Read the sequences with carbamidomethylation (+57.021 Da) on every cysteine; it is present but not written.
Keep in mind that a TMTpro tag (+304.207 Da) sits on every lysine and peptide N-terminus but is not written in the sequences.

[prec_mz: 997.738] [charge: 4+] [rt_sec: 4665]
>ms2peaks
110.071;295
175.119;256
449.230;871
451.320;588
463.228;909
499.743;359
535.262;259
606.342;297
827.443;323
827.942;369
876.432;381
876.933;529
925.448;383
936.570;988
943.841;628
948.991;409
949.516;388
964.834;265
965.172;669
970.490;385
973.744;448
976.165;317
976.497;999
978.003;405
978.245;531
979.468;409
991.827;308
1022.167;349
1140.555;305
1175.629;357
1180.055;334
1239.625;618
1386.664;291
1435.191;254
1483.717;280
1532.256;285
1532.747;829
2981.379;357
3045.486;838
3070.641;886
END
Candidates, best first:
* ERS[Phospho]PAPPPPAVFPAARPEPGEGLSSPAGGSYETGDR | 0.60
Identified fragments: 175.12 y1, 1386.66 y28^2, 1435.19 y29^2, 1483.72 y30^2, 1532.26 y31^2, 925.45 b5, 463.23 b5^2, 3045.49 y31-H2O, 1532.75 y31^2 isotope

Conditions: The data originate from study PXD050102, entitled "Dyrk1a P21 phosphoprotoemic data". Sample from Mus musculus. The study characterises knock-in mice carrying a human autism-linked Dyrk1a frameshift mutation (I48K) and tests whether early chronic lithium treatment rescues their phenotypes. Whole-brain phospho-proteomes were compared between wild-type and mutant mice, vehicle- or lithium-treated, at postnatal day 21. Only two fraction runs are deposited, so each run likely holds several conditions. Experimental condition: material: whole brain; time: postnatal day 21; extract: phosphopeptide immunoaffinity enrichment. Enzymatic digestion was performed using trypsin. Data were collected with HCD fragmentation on Orbitrap Fusion.